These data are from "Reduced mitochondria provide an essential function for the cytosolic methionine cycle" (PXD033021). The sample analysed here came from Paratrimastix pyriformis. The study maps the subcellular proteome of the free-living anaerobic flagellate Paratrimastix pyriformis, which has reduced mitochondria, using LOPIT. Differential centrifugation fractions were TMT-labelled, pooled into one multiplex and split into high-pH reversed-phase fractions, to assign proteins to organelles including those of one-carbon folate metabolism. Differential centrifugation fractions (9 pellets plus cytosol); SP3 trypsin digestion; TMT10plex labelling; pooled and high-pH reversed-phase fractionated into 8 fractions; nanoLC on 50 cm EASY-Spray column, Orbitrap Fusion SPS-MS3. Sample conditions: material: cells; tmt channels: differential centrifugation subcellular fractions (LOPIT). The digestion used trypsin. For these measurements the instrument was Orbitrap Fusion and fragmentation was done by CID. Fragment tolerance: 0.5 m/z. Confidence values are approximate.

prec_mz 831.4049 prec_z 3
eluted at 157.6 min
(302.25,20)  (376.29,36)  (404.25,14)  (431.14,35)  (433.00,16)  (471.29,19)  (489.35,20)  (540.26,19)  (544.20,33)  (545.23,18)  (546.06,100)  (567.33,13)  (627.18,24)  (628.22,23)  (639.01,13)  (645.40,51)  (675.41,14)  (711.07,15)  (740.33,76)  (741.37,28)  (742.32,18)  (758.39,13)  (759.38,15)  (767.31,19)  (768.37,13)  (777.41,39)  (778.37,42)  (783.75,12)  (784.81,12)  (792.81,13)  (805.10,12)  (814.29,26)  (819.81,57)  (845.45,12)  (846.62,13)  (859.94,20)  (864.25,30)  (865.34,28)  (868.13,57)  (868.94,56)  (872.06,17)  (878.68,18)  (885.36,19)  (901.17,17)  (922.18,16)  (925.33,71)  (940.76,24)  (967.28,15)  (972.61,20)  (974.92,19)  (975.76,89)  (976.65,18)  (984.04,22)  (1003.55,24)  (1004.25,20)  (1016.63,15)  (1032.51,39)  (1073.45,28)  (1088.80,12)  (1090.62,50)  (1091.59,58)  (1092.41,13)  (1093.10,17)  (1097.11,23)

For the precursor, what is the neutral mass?
The m/z less the proton mass (1.00728), all multiplied by 3, is 2491.193 Da.

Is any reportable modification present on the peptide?
Yes, modified as follows: acetylation on the N-terminus.

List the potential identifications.
(ac)-MQELTLSDLQSNPESPLYAASR
Estimated confidence: 99%

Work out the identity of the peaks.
{"302.25": "b2", "404.25": "y4", "431.14": "b3", "544.20": "b4", "546.06": "y10^2+", "567.33": "y5", "627.18": "b5-18", "740.33": "b6-18", "741.37": "b6-18 iso1", "758.39": "b6", "759.38": "y7-18", "777.41": "y7", "845.45": "b7", "864.25": "y8", "868.13": "y16^2+", "974.92": "y18^2+", "1073.45": "b9", "1090.62": "y10"}

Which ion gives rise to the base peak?
Identity of m/z 546.06: y10^2+ - the last 10 residues (PESPLYAASR), charge 2+.